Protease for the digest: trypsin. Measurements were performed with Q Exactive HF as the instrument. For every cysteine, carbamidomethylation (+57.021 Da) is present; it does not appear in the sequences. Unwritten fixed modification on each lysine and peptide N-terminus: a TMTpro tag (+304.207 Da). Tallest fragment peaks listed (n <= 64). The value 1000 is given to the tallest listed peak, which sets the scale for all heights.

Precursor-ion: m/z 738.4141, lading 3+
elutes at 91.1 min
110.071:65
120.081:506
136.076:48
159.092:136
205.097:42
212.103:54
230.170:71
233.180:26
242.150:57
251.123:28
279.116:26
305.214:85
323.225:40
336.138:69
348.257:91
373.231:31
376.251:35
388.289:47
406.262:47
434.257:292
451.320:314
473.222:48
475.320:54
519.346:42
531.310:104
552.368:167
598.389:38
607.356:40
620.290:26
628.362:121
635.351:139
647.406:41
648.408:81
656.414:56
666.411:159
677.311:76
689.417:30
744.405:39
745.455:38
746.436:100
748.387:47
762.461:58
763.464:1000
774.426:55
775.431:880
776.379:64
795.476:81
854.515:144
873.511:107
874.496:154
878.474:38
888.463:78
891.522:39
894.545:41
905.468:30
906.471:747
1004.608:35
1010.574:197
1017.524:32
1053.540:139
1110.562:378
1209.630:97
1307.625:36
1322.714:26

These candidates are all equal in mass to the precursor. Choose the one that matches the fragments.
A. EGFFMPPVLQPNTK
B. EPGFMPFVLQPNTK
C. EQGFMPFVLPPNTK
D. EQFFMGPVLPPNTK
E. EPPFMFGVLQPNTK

Option E: EPPFMFGVLQPNTK. The matched b and y ions number 10 for A, 11 for B, 5 for C, 5 for D and 15 for E.

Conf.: 99%
Peak identities:
| m/z | ion |
|---|---|
| 120.081 | immonium F |
| 205.097 | internal-FG |
| 212.103 | internal-PN |
| 242.150 | internal-LQ |
| 251.123 | internal-FM-CO |
| 279.116 | internal-FM |
| 305.214 | whole tag |
| 336.138 | internal-MFG |
| 373.231 | y4-H2O++ |
| 406.262 | a1 |
| 434.257 | b1 |
| 451.320 | y1 |
| 473.222 | internal-PPFM |
| 531.310 | b2 |
| 552.368 | y2 |
| 620.290 | internal-PPFMF |
| 628.362 | b3 |
| 666.411 | y3 |
| 677.311 | internal-PPFMFG |
| 745.455 | y4-H2O |
| 746.436 | y4-NH3 |
| 763.464 | y4 |
| 775.431 | b4 |
| 873.511 | y5-H2O |
| 874.496 | y5-NH3 |
| 878.474 | a5 |
| 888.463 | b5-H2O |
| 891.522 | y5 |
| 906.471 | b5 |
| 1004.608 | y6 |
| 1053.540 | b6 |
| 1110.562 | b7 |
| 1209.630 | b8 |
| 1322.714 | b9 |